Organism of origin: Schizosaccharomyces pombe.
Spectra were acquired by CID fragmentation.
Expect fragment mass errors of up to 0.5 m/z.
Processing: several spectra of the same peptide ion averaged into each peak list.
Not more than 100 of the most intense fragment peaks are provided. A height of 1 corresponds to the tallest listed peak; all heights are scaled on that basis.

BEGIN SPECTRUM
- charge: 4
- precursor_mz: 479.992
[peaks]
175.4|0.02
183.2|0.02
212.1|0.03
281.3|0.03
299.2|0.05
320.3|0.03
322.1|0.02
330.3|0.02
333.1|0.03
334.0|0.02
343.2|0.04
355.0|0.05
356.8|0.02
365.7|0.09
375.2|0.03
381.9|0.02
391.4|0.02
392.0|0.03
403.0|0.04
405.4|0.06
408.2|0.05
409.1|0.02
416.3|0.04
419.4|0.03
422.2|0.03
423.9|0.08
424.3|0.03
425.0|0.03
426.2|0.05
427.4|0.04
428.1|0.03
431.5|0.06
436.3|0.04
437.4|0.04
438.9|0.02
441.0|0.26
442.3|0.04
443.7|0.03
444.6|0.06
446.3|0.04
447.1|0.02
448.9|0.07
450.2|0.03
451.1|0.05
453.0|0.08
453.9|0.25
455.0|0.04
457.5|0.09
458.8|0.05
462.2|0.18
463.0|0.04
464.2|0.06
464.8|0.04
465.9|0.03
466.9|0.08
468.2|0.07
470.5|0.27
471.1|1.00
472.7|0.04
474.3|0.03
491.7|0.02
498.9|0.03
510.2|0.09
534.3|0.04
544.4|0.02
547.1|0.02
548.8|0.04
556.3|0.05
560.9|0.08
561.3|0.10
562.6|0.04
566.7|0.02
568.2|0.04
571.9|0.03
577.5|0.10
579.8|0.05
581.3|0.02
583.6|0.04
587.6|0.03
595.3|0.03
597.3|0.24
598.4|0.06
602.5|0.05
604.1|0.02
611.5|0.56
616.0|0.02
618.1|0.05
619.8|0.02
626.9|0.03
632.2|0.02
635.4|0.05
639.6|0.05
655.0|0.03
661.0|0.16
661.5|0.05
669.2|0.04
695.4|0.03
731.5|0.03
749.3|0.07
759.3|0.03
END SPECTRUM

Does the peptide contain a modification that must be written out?
No, there is none to report.

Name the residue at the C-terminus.
Arginine, symbol R.

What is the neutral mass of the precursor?
1915.939 Da. Working: subtract the proton mass 1.00728 from the m/z, then multiply by 4.

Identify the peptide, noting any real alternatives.
* SKPTSHAPVSDNVSSTFR, probability 99%

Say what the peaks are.
mz,ion
510.2,y(4)+
597.3,y(5)+
453.0,b(9)++
611.5,b(12)++
661.0,b(13)++
441.0,b(13)+++
598.4,y(5)+ isotope